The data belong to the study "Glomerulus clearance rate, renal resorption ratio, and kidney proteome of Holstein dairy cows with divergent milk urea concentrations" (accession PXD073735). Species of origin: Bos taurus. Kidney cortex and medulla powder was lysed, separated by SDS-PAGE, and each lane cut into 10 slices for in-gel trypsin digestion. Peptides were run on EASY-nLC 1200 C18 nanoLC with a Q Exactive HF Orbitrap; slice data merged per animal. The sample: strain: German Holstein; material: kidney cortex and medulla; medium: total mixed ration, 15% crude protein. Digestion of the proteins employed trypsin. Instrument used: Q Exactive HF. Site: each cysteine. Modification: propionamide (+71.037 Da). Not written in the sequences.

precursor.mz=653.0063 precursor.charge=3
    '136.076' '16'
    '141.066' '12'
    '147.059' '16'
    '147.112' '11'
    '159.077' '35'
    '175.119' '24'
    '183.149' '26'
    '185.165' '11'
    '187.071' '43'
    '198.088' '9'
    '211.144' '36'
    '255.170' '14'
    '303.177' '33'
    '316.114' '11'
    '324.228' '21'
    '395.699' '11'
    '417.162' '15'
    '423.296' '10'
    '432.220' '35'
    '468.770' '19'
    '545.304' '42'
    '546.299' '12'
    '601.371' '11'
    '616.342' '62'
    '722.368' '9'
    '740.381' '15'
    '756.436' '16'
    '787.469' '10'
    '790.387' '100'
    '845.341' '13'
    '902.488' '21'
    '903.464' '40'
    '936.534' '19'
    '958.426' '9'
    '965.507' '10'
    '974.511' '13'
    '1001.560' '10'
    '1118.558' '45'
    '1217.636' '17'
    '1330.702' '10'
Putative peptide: GEETPIIVGSALCALEQR, 99%
Mods: only the fixed ones
From protein: Elongation factor Tu, mitochondrial (TUFM, P49410)
Protein's organism: Bos taurus
Observed mass: 1955.997 Da
Fragment matches:
ion	m/z
a2	159.077
y1	175.119
int(PI-CO)	183.149
b2	187.071
int(PI)	211.144
y2	303.177
b3	316.114
int(PII)	324.228
y6^2	395.699
b4	417.162
int(PIIV)	423.296
y3	432.220
y4	545.304
y5	616.342
b7-H2O	722.368
b7	740.381
y6	790.387
y7	903.464
y8	974.511
y10	1118.558
y11	1217.636
y12	1330.702
Looks chimeric with: GHYTEGAELVDSVLDVVR [z=3] - y5 601.371, y7 787.469, b8 845.341, y8 902.488, b9 958.426, y9 1001.560